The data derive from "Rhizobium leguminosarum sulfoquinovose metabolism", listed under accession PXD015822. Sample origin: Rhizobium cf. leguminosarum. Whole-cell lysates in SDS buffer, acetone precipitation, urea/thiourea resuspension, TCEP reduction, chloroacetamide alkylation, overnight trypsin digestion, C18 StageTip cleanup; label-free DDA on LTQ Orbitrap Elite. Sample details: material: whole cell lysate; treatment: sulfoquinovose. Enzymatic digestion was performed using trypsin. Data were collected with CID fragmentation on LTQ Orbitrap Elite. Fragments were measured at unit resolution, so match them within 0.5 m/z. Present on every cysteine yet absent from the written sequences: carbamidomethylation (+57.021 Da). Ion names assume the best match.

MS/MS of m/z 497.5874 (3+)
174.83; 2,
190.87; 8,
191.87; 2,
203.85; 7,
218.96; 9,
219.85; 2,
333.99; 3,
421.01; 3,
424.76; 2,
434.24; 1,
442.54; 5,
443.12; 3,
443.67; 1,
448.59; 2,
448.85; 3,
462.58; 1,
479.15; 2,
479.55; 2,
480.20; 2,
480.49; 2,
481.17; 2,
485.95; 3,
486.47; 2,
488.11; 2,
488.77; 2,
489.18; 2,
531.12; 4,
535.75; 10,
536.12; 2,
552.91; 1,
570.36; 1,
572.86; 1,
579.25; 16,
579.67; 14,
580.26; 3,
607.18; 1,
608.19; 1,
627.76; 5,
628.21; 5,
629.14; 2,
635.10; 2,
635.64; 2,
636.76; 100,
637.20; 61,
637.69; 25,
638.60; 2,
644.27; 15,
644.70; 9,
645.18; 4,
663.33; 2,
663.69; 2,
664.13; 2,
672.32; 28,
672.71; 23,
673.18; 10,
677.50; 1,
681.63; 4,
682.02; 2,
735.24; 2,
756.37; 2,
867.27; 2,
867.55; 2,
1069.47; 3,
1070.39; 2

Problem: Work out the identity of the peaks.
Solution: y2 (203.85); y5 (531.12); y10 2+ (535.75); y11 2+ (579.25); y12 2+ (636.76); y13 2+ (672.32); y13 3+ (448.59); b2 (218.96); b3 (333.99); b4 (421.01); b12 2+ (644.27); y12-H2O 2+ (627.76); a2 (190.87)

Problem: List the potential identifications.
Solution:
1. FADSGEKPKPTEGK [0.99]

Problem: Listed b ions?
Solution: b2, b3, b4 and b12.

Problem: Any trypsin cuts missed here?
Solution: None present.

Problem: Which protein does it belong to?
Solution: Fructose transport system substrate-binding protein (GGI64_004478, A0A7Z0E2F4, Rhizobium leguminosarum), residues 294 to 307 (other genes whose proteins hold it: 9).

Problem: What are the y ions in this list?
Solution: y2, y5, y10, y11, y12 and y13.